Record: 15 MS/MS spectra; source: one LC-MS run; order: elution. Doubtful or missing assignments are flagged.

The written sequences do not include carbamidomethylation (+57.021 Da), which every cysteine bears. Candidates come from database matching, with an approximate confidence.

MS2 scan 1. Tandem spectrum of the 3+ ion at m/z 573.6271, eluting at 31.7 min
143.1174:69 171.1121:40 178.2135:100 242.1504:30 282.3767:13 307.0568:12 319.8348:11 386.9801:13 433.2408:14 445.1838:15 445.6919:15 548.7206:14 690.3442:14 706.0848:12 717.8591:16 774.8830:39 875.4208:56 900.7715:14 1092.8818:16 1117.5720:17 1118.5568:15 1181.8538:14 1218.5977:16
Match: AVAATSTK(gg)GQEQSAQK
Conf.: fairly high, 90%
Next best: none
Protein's organism: Homo sapiens; Observed mass: 1717.859 Da; Stretches of unproven order: A1-V2, A4-S6, G9-Q10, E11-Q12, S13-K16
Peaks accounted for: 433.2408: y4, 690.3442: y6, 875.4208: y8, 1117.5720: y9, 1218.5977: y10, 774.8830: y14 2+, 171.1121: b2, 242.1504: b3, 143.1174: a2

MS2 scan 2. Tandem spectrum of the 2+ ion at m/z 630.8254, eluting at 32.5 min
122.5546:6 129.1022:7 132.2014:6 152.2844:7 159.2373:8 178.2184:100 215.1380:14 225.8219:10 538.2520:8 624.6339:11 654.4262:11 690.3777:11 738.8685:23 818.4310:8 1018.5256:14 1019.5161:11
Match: ELAEQK(gg)ATEK
Conf.: fairly high, 90%
Next best: none
Protein's organism: Homo sapiens; Observed mass: 1259.636 Da; Stretches of unproven order: E1-L2, A3-E4, K6-K10
Peaks accounted for: 690.3777: y5, 818.4310: y6, 1018.5256: y8, 129.1022: y1-H2O, 215.1380: a2

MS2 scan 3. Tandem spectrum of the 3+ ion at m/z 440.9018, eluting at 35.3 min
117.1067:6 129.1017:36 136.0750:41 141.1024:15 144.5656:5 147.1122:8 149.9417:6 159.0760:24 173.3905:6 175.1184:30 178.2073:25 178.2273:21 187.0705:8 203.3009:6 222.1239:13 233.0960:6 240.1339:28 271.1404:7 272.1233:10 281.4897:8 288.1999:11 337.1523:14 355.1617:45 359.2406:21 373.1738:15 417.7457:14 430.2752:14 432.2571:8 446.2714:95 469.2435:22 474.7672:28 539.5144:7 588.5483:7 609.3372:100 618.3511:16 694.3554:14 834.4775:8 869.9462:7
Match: EKDPK(gg)YSALR
Conf.: high, 99%
Next best: none
Protein's organism: Homo sapiens; Observed mass: 1319.684 Da; Stretches of unproven order: E1-D3, P4-K5
Peaks accounted for: 175.1184: y1, 288.1999: y2, 359.2406: y3, 446.2714: y4, 609.3372: y5, 474.7672: y7 2+, 373.1738: b3, 240.1339: b2-H2O, 355.1617: b3-H2O, 694.3554: b5-H2O, 159.0760: internal SA, 136.0750: imm(Y)

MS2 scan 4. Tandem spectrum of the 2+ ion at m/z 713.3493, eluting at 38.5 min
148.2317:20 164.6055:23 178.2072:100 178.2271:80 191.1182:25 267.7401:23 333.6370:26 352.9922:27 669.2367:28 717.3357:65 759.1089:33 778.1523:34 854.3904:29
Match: DLK(gg)THPEVCGR
Conf.: low, 60%
Next best: none
Observed mass: 1424.684 Da
Peaks accounted for: 717.3357: y6, 854.3904: y7

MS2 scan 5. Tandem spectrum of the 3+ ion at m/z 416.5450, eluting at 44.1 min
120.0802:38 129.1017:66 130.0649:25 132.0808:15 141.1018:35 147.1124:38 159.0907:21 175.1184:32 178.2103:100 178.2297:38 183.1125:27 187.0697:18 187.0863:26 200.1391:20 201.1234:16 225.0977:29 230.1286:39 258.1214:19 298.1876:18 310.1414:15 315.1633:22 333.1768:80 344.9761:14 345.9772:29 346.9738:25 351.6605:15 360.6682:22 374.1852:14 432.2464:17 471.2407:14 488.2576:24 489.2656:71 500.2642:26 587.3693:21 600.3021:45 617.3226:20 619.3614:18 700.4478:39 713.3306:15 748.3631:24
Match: AWK(gg)MQGVGEK
Conf.: high, 99%
Next best: none
Protein's organism: Homo sapiens; Observed mass: 1246.613 Da; Stretches of unproven order: A1-W2, G8-E9
Peaks accounted for: 147.1124: y1, 333.1768: y3, 432.2464: y4, 489.2656: y5, 617.3226: y6, 748.3631: y7, 258.1214: b2, 500.2642: b3, 129.1017: y1-H2O, 315.1633: y3-H2O, 600.3021: y6-NH3, 230.1286: a2, 159.0907: imm(W)

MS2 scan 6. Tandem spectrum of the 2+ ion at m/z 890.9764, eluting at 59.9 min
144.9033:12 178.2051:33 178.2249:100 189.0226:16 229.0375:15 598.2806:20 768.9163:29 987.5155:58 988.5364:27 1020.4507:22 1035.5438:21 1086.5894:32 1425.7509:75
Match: LNQPELVAQK(gg)WGQR
Conf.: low, 60%
Next best: none
Observed mass: 1779.938 Da
Peaks accounted for: 987.5155: y7, 1086.5894: y8, 1425.7509: y11

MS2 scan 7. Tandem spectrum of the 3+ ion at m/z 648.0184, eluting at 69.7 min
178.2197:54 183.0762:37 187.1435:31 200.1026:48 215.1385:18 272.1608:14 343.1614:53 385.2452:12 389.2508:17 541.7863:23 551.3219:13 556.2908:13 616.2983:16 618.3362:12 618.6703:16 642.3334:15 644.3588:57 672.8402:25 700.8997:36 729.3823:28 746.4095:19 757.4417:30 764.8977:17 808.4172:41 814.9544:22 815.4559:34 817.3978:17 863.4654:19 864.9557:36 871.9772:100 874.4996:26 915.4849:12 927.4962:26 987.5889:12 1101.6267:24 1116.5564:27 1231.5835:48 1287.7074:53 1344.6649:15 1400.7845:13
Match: AQNDLIWNIKDELK(gg)K
Conf.: fairly high, 95%
Next best: AQNDLIWNIKDELKK(gg), very low, 5%
Protein's organism: Homo sapiens; Observed mass: 1941.033 Da; Stretches of unproven order: A1-Q2, D11-L13, K14-K15
Peaks accounted for (first sequence): 389.2508: y2, 746.4095: y5, 874.4996: y6, 987.5889: y7, 1101.6267: y8, 551.3219: y8 2+, 1287.7074: y9, 644.3588: y9 2+, 1400.7845: y10, 700.8997: y10 2+, 757.4417: y11 2+, 814.9544: y12 2+, 871.9772: y13 2+, 200.1026: b2, 729.3823: y5-NH3, 863.4654: y13-NH3 2+, 927.4962: y14-NH3 2+, 183.0762: b2-NH3, 343.1614: internal NDL, 815.4559: y12 2+ iso1

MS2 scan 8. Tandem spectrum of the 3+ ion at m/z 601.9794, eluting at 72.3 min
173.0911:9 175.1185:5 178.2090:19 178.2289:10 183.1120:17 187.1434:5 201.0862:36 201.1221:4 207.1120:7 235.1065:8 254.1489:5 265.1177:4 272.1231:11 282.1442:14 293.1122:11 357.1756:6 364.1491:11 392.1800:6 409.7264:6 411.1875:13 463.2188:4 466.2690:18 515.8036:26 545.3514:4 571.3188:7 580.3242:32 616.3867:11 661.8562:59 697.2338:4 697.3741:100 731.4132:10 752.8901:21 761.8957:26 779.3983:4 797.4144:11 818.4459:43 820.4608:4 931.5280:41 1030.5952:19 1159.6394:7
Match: (pyro)-QVAEAYEVLSDAK(gg)KR
Conf.: low, 55%
Next best: (pyro)-QVAEAYEVLSDAKK(gg)R, low, 45%
Observed mass: 1802.916 Da
Peaks accounted for (first sequence): 175.1185: y1, 545.3514: y3, 616.3867: y4, 731.4132: y5, 818.4459: y6, 409.7264: y6 2+, 931.5280: y7, 466.2690: y7 2+, 1030.5952: y8, 515.8036: y8 2+, 1159.6394: y9, 580.3242: y9 2+, 661.8562: y10 2+, 697.3741: y11 2+, 761.8957: y12 2+, 797.4144: y13 2+, 282.1442: b3, 411.1875: b4, 571.3188: y9-H2O 2+, 752.8901: y12-H2O 2+, 265.1177: b3-NH3, 183.1120: a2, 254.1489: a3, 173.0911: internal AE-CO, 201.0862: internal AE, 201.1221: internal LS, 207.1120: internal AY-CO, 235.1065: internal AY, 272.1231: internal AEA, 293.1122: internal YE, 364.1491: internal EAY, 392.1800: internal YEV, 463.2188: internal AYEV

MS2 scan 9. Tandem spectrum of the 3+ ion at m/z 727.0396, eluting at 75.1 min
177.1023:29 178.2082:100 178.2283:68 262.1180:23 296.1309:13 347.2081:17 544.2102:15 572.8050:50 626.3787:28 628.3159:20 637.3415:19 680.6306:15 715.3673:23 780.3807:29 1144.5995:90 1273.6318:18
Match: GFGIFVEGVEPGSKAADSGLK(gg)
Conf.: low, 40%
Next best: GFGIFVEGVEPGSK(gg)AADSGLK, very low, 20%
Observed mass: 2178.097 Da
Peaks accounted for (first sequence): 1144.5995: y11, 572.8050: y11 2+, 1273.6318: y12, 715.3673: y14 2+, 262.1180: b3, 628.3159: y12-H2O 2+, 177.1023: a2

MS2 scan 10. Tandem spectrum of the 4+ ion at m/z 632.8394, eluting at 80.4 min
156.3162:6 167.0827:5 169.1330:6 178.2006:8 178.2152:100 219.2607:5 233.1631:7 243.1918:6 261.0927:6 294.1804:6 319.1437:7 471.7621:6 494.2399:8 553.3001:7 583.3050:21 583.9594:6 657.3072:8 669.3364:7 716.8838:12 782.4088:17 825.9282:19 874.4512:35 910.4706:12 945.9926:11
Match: ESLPVIAAPSMWTRPQIK(gg)DFK
Conf.: medium, 80%
Next best: ESLPVIAAPSMWTRPQIKDFK(gg), very low, 10%
Protein's organism: Homo sapiens; Observed mass: 2527.328 Da
Peaks accounted for (first sequence): 294.1804: y2, 716.8838: y10 2+, 782.4088: y11 2+, 825.9282: y12 2+, 874.4512: y13 2+, 583.3050: y13 3+

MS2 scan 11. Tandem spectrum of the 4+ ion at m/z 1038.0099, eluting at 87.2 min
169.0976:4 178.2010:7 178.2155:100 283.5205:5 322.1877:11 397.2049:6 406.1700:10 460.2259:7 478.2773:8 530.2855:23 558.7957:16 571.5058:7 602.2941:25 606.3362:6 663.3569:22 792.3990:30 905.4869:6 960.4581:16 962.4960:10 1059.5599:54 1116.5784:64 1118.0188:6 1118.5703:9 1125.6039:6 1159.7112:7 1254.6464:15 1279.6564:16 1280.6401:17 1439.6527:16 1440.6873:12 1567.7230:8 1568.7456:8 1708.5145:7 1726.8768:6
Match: YGGQPVPNFPSK(gg)LQVEPAVDTSGVQCYGPGIEGQGVFR
Conf.: fairly high, 90%
Next best: none
Protein's organism: Homo sapiens; Observed mass: 4148.010 Da; Stretches of unproven order: Y1-Q4, P5-V6, P7-F9, P10-V15, E16-V24, Q25-C26, G35-V36, F37-R38
Peaks accounted for: 322.1877: y2, 478.2773: y4, 606.3362: y5, 663.3569: y6, 792.3990: y7, 905.4869: y8, 962.4960: y9, 1059.5599: y10, 530.2855: y10 2+, 1116.5784: y11, 558.7957: y11 2+, 1279.6564: y12, 1567.7230: y14, 406.1700: b4, 602.2941: b6, 960.4581: b9, 1726.8768: b15, 169.0976: internal PA

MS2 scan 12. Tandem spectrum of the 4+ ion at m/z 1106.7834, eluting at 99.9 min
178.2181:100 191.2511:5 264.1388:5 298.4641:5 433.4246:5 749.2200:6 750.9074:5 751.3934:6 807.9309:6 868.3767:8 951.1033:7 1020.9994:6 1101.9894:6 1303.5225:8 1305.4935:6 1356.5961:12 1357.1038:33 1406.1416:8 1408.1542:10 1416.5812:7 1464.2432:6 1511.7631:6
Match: NPTDKPVIGISTYNIVPFEAGQYFNK(gg)IQCFCFEEQR
Conf.: low, 55%
Next best: NPTDK(gg)PVIGISTYNIVPFEAGQYFNKIQCFCFEEQR, very low, 5%
Observed mass: 4423.104 Da
Peaks accounted for (first sequence): 868.3767: y6, 1303.5225: y9, 1416.5812: y10, 1356.5961: y20 2+, 1406.1416: y21 2+, 1357.1038: y20 2+ iso1

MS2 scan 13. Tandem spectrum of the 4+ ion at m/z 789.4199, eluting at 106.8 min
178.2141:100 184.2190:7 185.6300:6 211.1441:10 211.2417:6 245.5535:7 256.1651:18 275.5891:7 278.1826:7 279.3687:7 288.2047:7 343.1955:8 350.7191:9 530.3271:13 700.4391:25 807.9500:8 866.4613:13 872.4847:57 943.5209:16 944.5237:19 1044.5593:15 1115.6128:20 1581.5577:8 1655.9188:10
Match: AAIISAEGDSK(gg)AAELIANSLATAGDGLIELR
Conf.: fairly high, 90%
Next best: none
Protein's organism: Homo sapiens; Observed mass: 3153.650 Da; Stretches of unproven order: A1-I3, I4-L20, G24-D25, G26-L27, I28-E29, L30-R31
Peaks accounted for: 288.2047: y2, 530.3271: y4, 700.4391: y6, 350.7191: y6 2+, 872.4847: y8, 943.5209: y9, 1044.5593: y10, 1115.6128: y11, 256.1651: b3

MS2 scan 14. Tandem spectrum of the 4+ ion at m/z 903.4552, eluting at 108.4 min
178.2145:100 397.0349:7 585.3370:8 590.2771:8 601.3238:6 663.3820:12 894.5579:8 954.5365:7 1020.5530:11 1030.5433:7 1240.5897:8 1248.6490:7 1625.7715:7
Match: IPYSEPMPLSFEEK(gg)PVYIQDLDEIGQLAFK
Conf.: low, 60%
Next best: none
Observed mass: 3609.792 Da
Peaks accounted for: 663.3820: y6, 1020.5530: y9, 1248.6490: y11, 590.2771: b5

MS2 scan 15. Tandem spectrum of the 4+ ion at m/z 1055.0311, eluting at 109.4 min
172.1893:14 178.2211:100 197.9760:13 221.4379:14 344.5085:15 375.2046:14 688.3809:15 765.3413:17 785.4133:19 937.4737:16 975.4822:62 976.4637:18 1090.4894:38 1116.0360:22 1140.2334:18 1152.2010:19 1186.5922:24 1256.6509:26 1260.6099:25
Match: DKLLCSQLQVADFLQNILAQEDTAK(gg)GLDPLASEDTSR
Conf.: low, 55%
Next best: none
Observed mass: 4216.095 Da
Peaks accounted for: 765.3413: y7, 975.4822: y9, 1090.4894: y10, 1260.6099: y12, 1116.0360: y20 2+, 1256.6509: b11, 937.4737: b16 2+

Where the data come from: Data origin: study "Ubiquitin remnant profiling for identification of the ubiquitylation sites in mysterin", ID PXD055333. Material from Homo sapiens was analysed. Protease: trypsin. Fragment spectra were generated by HCD and measured on Orbitrap Fusion Lumos.